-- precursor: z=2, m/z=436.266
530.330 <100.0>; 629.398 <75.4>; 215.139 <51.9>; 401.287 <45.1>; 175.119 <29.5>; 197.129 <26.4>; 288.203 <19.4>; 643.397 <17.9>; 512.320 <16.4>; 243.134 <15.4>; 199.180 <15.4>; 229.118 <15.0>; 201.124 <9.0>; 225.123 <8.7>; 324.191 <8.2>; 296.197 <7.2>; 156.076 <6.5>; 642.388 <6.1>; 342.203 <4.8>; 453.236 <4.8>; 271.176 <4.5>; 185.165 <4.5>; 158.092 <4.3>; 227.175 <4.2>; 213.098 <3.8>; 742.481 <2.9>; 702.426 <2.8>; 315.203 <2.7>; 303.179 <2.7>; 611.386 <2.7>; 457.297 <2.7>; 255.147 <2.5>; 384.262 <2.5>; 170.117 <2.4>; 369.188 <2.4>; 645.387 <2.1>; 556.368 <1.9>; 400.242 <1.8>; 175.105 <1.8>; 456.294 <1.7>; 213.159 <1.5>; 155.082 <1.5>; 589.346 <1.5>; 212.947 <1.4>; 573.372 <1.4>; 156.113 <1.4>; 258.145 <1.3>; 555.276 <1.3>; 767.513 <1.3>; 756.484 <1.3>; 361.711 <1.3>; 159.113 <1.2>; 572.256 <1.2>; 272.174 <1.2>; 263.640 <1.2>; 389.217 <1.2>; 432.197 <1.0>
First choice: ELVELIR
Certainty: 0.99
Runners-up: nothing close
Molecular formula: C39H70N10O12
Calculated monoisotopic mass: 870.5175 Da
Cleavages seen: 6 of 6
Residues the ladder does not order: none
What each peak is: 175.119 y1+ | 288.203 y2+ | 401.287 y3+ | 530.330 y4+ | 629.398 y5+ | 315.203 y5++ | 742.481 y6+ | 243.134 b2+ | 342.203 b3+ | 158.092 y1-NH3+ | 271.176 y2-NH3+ | 384.262 y3-NH3+ | 512.320 y4-H2O+ | 611.386 y5-H2O+ | 225.123 b2-H2O+ | 324.191 b3-H2O+ | 453.236 b4-H2O+ | 215.139 a2+ | 185.165 internal-LV-CO | 199.180 internal-LI-CO | 201.124 internal-VE-CO | 213.159 internal-LV | 227.175 internal-LI | 229.118 internal-VE

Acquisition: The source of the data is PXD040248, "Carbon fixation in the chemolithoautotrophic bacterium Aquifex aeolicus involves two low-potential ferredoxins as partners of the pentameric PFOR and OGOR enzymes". The sample was taken from Aquifex aeolicus. Conditions of this sample: strain: VF5; material: cells; medium: SME mineral medium with thiosulfate under H2/CO2; time: late exponential phase; extract: total protein extract (5% SDS), S-Trap digestion. Digestion: trypsin. Tandem mass spectra were obtained on Q Exactive by means of HCD fragmentation.